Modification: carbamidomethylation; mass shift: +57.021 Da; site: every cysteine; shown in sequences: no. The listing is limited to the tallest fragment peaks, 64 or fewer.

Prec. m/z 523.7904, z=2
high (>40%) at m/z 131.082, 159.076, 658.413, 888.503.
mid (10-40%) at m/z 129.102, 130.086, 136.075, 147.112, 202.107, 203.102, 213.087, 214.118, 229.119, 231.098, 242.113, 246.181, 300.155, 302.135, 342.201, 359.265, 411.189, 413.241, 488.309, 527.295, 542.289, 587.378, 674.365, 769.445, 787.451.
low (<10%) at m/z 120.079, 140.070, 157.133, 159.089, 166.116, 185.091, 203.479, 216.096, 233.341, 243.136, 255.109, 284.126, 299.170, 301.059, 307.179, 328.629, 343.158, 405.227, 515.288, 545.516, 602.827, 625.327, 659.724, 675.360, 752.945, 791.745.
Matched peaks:
147.112  y(1)
246.181  y(2)
359.265  y(3)
488.309  y(4)
587.378  y(5)
658.413  y(6)
787.451  y(7)
888.503  y(8)
159.076  b(2)
129.102  y(1)-H2O
130.086  y(1)-NH3
769.445  y(7)-H2O
242.113  b(3)-H2O
131.082  a(2)
203.102  int. TE-CO
213.087  int. TE-H2O
229.119  int. VE
231.098  int. TE
243.136  int. EL
284.126  int. ATE-H2O
300.155  int. EAV
302.135  int. ATE
342.201  int. VEL
413.241  int. AVEL
Best hit: SATEAVELVK (almost certain, 99%)
Formula: C45H79N11O17
Matched intensity: 69%
Bonds covered: 8 of 9
Measured neutral mass: 1045.566 Da
Specificity: one end was not made by the enzyme
Order not shown by the fragments: S1-A2

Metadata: Proteins were cut into peptides with trypsin. These are HCD spectra acquired on Q Exactive HF.